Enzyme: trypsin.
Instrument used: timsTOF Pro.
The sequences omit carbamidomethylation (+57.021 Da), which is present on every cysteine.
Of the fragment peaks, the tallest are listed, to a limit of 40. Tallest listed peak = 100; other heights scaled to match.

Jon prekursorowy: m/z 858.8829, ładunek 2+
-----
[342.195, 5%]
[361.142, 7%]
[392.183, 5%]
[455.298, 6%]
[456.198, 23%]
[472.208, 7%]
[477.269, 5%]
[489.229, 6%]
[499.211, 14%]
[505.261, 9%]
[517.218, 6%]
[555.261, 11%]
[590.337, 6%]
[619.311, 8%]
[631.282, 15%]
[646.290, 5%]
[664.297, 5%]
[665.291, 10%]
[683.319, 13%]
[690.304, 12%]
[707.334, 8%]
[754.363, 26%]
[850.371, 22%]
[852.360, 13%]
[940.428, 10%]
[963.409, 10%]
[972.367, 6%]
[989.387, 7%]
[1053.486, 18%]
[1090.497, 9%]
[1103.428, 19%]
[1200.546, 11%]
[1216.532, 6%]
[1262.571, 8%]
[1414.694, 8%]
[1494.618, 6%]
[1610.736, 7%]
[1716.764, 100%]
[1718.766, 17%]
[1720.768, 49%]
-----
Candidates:
1. SSEGGVFNNAAQVWNH (very high, 99%)
Elemental formula: C74H105N23O25 | Error: -8.1 ppm | Matched intensity: 53% | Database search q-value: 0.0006 | Precursor neutral mass: 1715.751 Da | Termini: one end was not made by the enzyme
Assignments: b4 (361.14), y3 (456.20), a6 (489.23), b6-H2O (499.21), b6 (517.22), y4 (555.26), b7-H2O (646.29), b7 (664.30), y5 (683.32), y13^2+ (707.33), y6 (754.36), prec-NH3^2+ (850.37), b10 (963.41), y9 (1053.49), y10 (1200.55), prec (1716.76)